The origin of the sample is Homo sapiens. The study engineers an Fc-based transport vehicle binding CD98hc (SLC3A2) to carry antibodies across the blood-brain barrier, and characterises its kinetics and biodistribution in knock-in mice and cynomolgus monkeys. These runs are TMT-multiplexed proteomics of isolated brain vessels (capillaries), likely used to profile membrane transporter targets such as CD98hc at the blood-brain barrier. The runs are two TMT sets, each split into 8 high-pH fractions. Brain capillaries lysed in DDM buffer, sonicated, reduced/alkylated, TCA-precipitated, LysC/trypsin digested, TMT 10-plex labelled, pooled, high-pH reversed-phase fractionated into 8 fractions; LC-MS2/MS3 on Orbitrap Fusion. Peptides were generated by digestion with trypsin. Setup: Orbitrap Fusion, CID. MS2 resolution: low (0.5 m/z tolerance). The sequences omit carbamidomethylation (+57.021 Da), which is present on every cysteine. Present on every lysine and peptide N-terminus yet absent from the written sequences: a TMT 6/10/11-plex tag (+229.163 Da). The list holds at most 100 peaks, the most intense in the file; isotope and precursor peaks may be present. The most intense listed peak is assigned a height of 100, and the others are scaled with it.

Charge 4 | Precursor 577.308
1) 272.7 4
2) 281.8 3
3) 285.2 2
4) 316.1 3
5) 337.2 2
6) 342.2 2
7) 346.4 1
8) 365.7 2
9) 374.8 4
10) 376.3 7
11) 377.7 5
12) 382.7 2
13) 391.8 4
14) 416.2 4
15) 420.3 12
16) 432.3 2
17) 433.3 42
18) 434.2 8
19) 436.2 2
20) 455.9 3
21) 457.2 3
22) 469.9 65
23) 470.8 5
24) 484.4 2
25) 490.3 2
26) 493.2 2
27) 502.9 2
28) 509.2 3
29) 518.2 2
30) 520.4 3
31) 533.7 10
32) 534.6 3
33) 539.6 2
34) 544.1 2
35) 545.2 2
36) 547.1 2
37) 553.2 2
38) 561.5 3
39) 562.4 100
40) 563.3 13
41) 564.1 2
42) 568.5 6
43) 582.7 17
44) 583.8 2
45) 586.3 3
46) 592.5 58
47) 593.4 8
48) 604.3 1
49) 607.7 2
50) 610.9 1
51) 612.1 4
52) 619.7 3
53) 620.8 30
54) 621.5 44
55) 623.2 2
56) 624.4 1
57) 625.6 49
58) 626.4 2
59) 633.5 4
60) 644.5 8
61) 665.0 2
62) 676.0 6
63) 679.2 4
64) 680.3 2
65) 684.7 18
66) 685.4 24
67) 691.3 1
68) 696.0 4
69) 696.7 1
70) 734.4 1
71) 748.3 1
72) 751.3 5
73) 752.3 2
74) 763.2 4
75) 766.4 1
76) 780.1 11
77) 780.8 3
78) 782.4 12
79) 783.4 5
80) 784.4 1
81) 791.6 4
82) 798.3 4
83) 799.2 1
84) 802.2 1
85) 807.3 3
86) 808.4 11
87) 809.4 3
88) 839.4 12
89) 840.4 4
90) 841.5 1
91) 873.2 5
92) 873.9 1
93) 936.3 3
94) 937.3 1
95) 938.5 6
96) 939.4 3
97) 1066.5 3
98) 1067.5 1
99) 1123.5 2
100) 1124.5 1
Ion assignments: y1 = 376.3 | b7^2 = 420.3 | y2 = 433.3 | y2 M+1 = 434.2 | b8^2 = 469.9 | b9^2 = 533.7 | b10^2 or y3 = 562.4 | b4 = 586.3 | y10^2 = 592.5 | y11^2 = 620.8 | y12^2 = 684.7 | b13^2 = 696.0 | b15^2 = 780.1 | b6 = 782.4 | b6 M+1 = 783.4 | b16^2 = 808.4 | b7 = 839.4 | b7 M+1 = 840.4 | b8 = 938.5 | b8 M+1 = 939.4 | b9 = 1066.5 | b9 M+1 = 1067.5
Candidates, best first:
  GEP[Oxidation]GPVGVQGPP[Oxidation]GPAGEEGK [fair]